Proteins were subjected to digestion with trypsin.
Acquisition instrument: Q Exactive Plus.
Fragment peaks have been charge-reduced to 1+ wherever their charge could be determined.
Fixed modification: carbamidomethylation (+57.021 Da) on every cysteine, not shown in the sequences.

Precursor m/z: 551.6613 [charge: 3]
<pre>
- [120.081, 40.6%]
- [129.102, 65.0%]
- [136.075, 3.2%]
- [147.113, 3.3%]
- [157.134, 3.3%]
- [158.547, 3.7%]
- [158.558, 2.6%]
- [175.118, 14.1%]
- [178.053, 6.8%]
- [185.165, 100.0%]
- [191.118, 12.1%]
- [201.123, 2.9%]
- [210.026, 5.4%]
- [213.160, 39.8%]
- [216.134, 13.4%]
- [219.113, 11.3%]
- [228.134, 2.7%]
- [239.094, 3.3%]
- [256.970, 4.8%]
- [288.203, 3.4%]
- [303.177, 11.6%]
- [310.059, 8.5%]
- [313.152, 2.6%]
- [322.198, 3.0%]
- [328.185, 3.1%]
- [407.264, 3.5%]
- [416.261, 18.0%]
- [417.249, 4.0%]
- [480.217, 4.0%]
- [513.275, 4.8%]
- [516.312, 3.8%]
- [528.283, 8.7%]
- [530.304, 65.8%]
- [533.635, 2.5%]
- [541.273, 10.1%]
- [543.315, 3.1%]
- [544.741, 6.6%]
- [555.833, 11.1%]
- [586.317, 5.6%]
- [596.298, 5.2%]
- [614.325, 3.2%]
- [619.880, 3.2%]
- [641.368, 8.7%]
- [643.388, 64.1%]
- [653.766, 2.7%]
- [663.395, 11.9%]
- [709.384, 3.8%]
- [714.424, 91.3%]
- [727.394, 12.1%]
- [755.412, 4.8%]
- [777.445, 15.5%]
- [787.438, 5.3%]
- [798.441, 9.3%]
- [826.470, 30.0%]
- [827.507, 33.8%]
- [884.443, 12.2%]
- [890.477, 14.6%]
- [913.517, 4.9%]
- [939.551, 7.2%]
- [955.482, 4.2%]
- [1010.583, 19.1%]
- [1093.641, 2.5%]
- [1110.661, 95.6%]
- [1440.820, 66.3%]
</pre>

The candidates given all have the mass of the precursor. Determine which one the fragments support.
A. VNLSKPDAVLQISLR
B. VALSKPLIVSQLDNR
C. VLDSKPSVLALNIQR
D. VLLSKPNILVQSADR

VLDSKPSVLALNIQR, choice C.

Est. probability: 0.99
Fragment ions: y1 175.118, a2 185.165, b2 213.160, int SK 216.134, int LN 228.134, y2 303.177, y5^2 322.198, b3 328.185, y3 416.261, y4-17 513.275, y4 530.304, b5 543.315, y10^2 555.833, y11^2 619.880, y5 643.388, y12^2 663.395, b7-18 709.384, y6 714.424, b7 727.394, y14^2 777.445, b8 826.470, y7 827.507, b9 939.551, b10 1010.583, y10-17 1093.641, y10 1110.661, y13 1440.820